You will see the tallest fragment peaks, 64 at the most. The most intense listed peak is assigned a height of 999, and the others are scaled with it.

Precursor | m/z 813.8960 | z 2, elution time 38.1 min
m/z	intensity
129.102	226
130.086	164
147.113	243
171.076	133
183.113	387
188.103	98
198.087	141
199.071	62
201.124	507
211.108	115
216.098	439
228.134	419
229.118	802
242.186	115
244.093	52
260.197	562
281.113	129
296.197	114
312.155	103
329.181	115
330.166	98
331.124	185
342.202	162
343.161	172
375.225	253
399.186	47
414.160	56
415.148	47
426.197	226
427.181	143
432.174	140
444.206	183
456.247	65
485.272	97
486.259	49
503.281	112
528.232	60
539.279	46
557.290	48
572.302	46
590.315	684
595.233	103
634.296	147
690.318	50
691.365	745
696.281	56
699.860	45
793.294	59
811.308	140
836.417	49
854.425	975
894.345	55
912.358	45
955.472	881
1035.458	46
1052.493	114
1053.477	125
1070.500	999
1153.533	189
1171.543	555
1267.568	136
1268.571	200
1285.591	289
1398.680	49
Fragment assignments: y1-H2O 129.102, y1-NH3 130.086, y1 147.113, internal NT-CO 188.103, internal NT-H2O 198.087, a2 201.124, b2-H2O 211.108, internal NT 216.098, internal IN 228.134, b2 229.118, y2-H2O 242.186, internal QD 244.093, y2 260.197, internal INT 329.181, internal NTN[+0.9840] 331.124, b3 342.202, internal DIN 343.161, y3 375.225, internal NTN[+0.9840]T 432.174, internal DINT 444.206, b4 456.247, y4-H2O 485.272, y4-NH3 486.259, y4 503.281, b5-H2O 539.279, b5 557.290, y5-H2O 572.302, y5 590.315, y11-H2O++ 634.296, y6 691.365, y7-H2O 836.417, y7 854.425, y8 955.472, y9-H2O 1052.493, y9-NH3 1053.477, y9 1070.500, y10-H2O 1153.533, y10 1171.543, y11-NH3 1268.571, y11 1285.591, y12 1398.680
Ranking: {"LDINTN[+0.9840]TYTSQDLK": 0.99}
Calculated mass: 1625.7784 Da
Intensity explained: 83%
Backbone bonds with an ion: 12 of 13
Species: Homo sapiens

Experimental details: The sample was taken from Homo sapiens. Proteins were subjected to digestion with trypsin. The experiment used HCD for fragmentation.